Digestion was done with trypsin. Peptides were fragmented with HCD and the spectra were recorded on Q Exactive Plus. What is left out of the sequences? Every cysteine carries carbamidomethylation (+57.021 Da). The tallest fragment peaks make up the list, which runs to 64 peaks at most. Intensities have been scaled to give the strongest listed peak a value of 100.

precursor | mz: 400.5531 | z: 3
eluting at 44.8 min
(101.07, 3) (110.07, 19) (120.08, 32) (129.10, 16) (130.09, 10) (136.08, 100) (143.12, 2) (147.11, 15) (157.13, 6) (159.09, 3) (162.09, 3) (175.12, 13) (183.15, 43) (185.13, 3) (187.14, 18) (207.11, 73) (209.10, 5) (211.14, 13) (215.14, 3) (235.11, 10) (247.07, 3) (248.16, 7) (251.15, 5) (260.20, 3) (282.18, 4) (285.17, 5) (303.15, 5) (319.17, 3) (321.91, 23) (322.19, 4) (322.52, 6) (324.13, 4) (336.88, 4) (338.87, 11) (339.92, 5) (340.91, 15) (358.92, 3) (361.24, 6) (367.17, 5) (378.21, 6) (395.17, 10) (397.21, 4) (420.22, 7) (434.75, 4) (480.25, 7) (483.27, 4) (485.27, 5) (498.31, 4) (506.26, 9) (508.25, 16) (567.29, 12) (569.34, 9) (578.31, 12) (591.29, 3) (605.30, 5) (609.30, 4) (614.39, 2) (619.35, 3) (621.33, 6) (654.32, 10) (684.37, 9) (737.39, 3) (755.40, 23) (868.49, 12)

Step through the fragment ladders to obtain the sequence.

The uncharged mass of the precursor at m/z 400.5531 (3+) is 1198.637 Da.

The y-ion series, read from the C-terminus, with a start of 19.018 (water plus a proton):
y1 147.11: +128.09 = K
y2 248.16: +101.05 = T
y3 361.24: +113.08 = L/I
y4 498.31: +137.07 = H
y5 569.34: +71.03 = A
y6 684.37: +115.03 = D
y7 755.40: +71.03 = A
y8 868.49: +113.09 = L/I
Last y ion to whole peptide (MH+): 331.15 = a gap (residues unknown)

That gives (331.15 Da)LADAHLTK; these steps do not settle the rest. I and L are not distinguished.

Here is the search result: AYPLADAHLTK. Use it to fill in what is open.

331.15 = AYP (calculated 331.153)
Total: 1198.635 Da calculated, 1198.637 Da from the precursor.

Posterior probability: 99%
What each peak is:
110.07  imm. H
129.10  y1-H2O
130.09  y1-NH3
136.08  imm. Y
147.11  y1
157.13  internal LA-CO
183.15  internal PL-CO
185.13  internal LA
187.14  internal LT-CO
207.11  a2
209.10  internal AH
211.14  internal PL
215.14  internal LT
235.11  b2
248.16  y2
251.15  internal HL
282.18  internal PLA
285.17  y5^2
322.19  internal AHL
322.52  y9^3
324.13  internal DAH
361.24  y3
378.21  y7^2
395.17  internal ADAH
397.21  internal PLAD
434.75  y8^2
483.27  y9^2
498.31  y4
569.34  y5
605.30  internal PLADAH
684.37  y6
737.39  y7-H2O
755.40  y7
868.49  y8